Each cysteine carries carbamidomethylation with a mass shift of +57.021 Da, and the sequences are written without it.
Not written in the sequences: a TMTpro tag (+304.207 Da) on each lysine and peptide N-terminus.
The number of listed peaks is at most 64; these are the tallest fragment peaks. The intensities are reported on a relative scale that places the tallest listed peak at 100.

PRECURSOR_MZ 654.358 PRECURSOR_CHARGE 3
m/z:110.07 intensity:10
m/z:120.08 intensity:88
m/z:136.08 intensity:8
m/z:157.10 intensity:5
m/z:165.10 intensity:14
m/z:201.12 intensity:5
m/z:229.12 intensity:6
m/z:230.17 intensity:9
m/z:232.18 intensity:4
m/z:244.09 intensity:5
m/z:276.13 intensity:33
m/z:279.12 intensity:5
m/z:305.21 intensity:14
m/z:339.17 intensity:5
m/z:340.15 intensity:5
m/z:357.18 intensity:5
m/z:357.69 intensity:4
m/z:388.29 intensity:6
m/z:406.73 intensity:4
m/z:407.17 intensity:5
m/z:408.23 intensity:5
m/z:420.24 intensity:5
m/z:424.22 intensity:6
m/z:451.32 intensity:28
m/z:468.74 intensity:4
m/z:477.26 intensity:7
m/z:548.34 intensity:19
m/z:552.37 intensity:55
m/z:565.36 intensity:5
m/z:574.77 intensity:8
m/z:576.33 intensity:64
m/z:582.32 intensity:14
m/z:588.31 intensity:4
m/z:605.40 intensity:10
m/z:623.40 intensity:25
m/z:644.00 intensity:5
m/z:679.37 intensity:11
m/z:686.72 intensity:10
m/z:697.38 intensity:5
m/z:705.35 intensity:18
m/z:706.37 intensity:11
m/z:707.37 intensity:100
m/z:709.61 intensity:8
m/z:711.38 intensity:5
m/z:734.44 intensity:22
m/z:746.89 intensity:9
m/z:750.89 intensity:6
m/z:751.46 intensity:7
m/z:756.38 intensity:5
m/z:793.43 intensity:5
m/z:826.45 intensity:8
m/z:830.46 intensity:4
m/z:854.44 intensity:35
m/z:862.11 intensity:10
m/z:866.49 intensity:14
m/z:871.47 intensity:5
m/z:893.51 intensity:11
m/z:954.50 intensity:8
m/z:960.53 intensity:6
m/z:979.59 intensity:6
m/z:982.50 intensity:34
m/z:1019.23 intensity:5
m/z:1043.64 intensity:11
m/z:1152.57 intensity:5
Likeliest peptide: DGVMFQIDQATK (confidence 0.99)
PTMs: only the fixed ones | Formula: C74[13C]14H143N17[15N]4O26S | Calculated monoisotopic mass: 1960.0585 Da | Matched intensity: 70% | From protein: Mammalian ependymin-related protein 1 (EPDR1, Q9UM22) | Precursor neutral mass: 1960.052 Da | Residues the ladder does not order: none
Identified fragments: b4 (707.37), imm. F (120.08), b3 (576.33), y2 (552.37), b5 (854.44), b6 (982.50), internal-FQ (276.13), y1 (451.32), y3 (623.40), y4-NH3 (734.44), a3 (548.34), cleaved tag (305.21), y5 (866.49), a4 (679.37), y3-H2O (605.40), a5 (826.45), b2 (477.26), y4 (751.46), y6 (979.59), internal-ID (229.12), internal-QID (357.18), internal-DQ (244.09), internal-MF (279.12), internal-ID-CO (201.12), internal-GV (157.10), internal-MFQ (407.17), b1 (420.24)

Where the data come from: Biological source: Homo sapiens. Conditions of this sample: run type: fraction series; material: spinal cord tissue; extract: high-pH reversed-phase peptide fraction; fraction: 87. Peptides were produced with trypsin as the protease. Instrument: Orbitrap Astral, HCD.